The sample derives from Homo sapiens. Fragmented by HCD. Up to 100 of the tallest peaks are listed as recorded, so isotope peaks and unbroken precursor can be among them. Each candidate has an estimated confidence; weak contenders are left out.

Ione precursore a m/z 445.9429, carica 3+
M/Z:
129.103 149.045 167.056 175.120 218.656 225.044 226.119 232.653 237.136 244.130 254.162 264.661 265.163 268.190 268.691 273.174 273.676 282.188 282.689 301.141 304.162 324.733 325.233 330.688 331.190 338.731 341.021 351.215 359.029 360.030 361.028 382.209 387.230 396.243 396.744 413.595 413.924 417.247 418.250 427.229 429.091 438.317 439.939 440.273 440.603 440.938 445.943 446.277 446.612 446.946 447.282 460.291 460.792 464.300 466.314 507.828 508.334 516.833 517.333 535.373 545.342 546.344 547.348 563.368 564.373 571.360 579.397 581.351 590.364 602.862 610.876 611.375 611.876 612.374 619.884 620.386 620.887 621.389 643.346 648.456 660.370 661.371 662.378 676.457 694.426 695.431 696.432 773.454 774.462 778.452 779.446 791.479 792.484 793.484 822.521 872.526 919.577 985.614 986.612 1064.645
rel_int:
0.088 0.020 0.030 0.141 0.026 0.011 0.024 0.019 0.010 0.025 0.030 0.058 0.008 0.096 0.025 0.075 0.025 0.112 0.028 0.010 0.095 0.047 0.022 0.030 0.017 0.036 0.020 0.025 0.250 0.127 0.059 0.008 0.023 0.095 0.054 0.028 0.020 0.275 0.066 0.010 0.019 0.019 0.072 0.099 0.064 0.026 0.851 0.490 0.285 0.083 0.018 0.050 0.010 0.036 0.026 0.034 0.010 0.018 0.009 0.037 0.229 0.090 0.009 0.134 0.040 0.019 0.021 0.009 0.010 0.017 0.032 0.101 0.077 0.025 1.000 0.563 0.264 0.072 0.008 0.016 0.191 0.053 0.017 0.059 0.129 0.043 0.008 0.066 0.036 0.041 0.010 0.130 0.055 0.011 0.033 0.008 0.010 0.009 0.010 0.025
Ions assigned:
m/z 175.120: y1+
m/z 232.653: b4++
m/z 244.130: int(DK)
m/z 254.162: int(PR)
m/z 264.661: y4-NH3++
m/z 265.163: y4-NH3++ iso1
m/z 273.174: y4++
m/z 273.676: y4++ iso1
m/z 282.188: b5++
m/z 282.689: b5++ iso1
m/z 304.162: y2+
m/z 330.688: y5++
m/z 331.190: y5++ iso1
m/z 338.731: b6++
m/z 351.215: b3+
m/z 387.230: y6++
m/z 396.243: b7++
m/z 396.744: b7++ iso1
m/z 413.595: y10+++
m/z 417.247: y3+
m/z 418.250: y3+ iso1
m/z 439.939: parent-H2O+++
m/z 440.273: parent-H2O+++ iso1
m/z 440.603: parent-H2O+++ iso2
m/z 440.938: parent-H2O+++ iso3
m/z 445.943: parent+++
m/z 446.277: parent+++ iso1
m/z 446.612: parent+++ iso2
m/z 446.946: parent+++ iso3
m/z 460.291: b8++
m/z 460.792: b8++ iso1
m/z 464.300: b4+
m/z 466.314: int(PRIV)
m/z 507.828: b9-H2O++
m/z 508.334: b9-H2O++ iso1
m/z 516.833: b9++
m/z 517.333: b9++ iso1
m/z 535.373: a5+
m/z 545.342: y4+
m/z 546.344: y4+ iso1
m/z 547.348: y4+ iso2
m/z 563.368: b5+
m/z 564.373: b5+ iso1
m/z 571.360: y9++
m/z 579.397: int(PRIVL)
m/z 581.351: b10++
m/z 610.876: y10-H2O++
m/z 611.375: y10-NH3++
m/z 611.876: y10-NH3++ iso1
m/z 612.374: y10-NH3++ iso2
m/z 619.884: y10++
m/z 620.386: y10++ iso1
m/z 620.887: y10++ iso2
m/z 621.389: y10++ iso3
m/z 643.346: y5-NH3+
m/z 648.456: a6+
m/z 660.370: y5+
m/z 661.371: y5+ iso1
m/z 662.378: y5+ iso2
m/z 676.457: b6+
m/z 694.426: int(PRIVLD)
m/z 695.431: int(PRIVLD) iso1
m/z 696.432: int(PRIVLD) iso2
m/z 773.454: y6+
m/z 774.462: y6+ iso1
m/z 791.479: b7+
m/z 792.484: b7+ iso1
m/z 793.484: b7+ iso2
m/z 872.526: y7+
m/z 919.577: b8+
m/z 985.614: y8+
m/z 986.612: y8+ iso1
Call: PPRIVLDKLER
Confidence in the match: confident, 99%
Modified residues: none
Calculated monoisotopic mass: 1334.8034 Da
Explained intensity: 86%
Protein: GTP cyclohydrolase 1 feedback regulatory protein (GCHFR, P30047)
Position in protein: 52-62
Taxon: Homo sapiens
Observed mass: 1334.807 Da